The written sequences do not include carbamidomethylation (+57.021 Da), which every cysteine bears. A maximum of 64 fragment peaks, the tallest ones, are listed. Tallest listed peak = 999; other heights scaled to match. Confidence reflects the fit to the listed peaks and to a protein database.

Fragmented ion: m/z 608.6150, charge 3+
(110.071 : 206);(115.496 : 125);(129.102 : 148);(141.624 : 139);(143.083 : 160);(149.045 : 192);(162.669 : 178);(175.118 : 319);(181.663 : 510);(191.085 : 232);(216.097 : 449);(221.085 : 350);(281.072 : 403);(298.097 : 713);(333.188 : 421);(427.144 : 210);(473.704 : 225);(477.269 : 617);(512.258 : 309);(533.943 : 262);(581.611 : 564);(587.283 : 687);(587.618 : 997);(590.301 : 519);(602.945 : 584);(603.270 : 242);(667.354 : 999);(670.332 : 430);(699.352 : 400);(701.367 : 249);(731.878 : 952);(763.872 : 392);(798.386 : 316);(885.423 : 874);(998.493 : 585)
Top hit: CHEHRPELAM(ox)VDSAR, very likely, 90%
Formula: C73H118N26O25S2
Calculated mass: 1822.8203 Da
Share of listed intensity explained: 47%
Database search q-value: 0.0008
Species: Mycobacterium tuberculosis
Observed mass: 1822.823 Da
Order taken from the database: C1-H2, H4-E7, L8-D12, S13-A14
Assignments:
(110.071 : 206) = H immonium;(115.496 : 125) = ?;(129.102 : 148) = ?;(141.624 : 139) = ?;(143.083 : 160) = ?;(149.045 : 192) = ?;(162.669 : 178) = ?;(175.118 : 319) = y1;(181.663 : 510) = ?;(191.085 : 232) = ?;(216.097 : 449) = y4-NH3++;(221.085 : 350) = ?;(281.072 : 403) = ?;(298.097 : 713) = b2;(333.188 : 421) = y3;(427.144 : 210) = b3;(473.704 : 225) = b7++;(477.269 : 617) = ?;(512.258 : 309) = ?;(533.943 : 262) = ?;(581.611 : 564) = ?;(587.283 : 687) = precursor-CH4SO+++;(587.618 : 997) = precursor-CH4SO+++ 13C;(590.301 : 519) = ?;(602.945 : 584) = ?;(603.270 : 242) = ?;(667.354 : 999) = y12-CH4SO++;(670.332 : 430) = ?;(699.352 : 400) = y12++;(701.367 : 249) = ?;(731.878 : 952) = y13-CH4SO++;(763.872 : 392) = y13++;(798.386 : 316) = ?;(885.423 : 874) = ?;(998.493 : 585) = ?

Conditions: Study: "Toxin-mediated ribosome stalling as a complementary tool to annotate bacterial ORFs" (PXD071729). Material from Mycobacterium tuberculosis H37Rv was analysed. The peptides result from digestion with trypsin. The instrument in this experiment was Orbitrap Eclipse.